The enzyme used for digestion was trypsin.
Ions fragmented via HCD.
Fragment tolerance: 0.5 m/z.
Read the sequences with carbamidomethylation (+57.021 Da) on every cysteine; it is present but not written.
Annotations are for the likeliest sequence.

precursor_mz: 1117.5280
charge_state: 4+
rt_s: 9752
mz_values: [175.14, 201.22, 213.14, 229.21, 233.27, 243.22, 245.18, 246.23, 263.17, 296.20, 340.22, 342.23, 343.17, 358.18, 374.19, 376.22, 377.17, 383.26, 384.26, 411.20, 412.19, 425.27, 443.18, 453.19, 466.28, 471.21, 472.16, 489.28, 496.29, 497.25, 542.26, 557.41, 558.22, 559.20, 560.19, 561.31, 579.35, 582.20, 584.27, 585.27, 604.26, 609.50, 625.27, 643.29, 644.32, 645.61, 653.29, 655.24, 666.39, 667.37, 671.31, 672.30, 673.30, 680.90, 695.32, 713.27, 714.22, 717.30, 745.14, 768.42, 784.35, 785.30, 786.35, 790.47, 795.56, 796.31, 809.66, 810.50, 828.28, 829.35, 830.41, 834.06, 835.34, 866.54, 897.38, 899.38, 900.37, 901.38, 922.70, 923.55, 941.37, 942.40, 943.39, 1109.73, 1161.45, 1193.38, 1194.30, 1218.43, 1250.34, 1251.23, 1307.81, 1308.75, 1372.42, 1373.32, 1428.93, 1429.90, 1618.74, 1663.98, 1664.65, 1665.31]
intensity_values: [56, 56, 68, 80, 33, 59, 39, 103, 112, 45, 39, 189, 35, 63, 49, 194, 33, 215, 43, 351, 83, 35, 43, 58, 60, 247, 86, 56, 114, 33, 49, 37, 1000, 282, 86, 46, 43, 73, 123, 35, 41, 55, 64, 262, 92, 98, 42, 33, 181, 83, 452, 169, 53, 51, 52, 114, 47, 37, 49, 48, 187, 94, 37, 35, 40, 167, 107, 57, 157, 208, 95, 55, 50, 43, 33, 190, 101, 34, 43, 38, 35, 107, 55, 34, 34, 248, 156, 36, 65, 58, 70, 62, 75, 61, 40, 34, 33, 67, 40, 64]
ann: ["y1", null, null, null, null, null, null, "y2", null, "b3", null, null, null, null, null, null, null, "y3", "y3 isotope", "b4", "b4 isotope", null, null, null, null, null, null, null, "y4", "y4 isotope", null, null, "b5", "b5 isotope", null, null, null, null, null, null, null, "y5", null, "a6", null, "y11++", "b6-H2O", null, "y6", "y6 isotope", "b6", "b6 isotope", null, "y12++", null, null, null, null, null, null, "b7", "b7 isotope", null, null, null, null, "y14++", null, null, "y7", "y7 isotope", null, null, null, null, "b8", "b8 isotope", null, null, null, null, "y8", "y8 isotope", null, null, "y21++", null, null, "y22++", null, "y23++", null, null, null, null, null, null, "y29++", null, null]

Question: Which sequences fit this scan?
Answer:
* [Gln->pyro-Glu]-QALDM[Oxidation]ILDLEPDEELEDNPNQSDLIEQAAEM[Oxidation]LYGLIHAR, probability 99%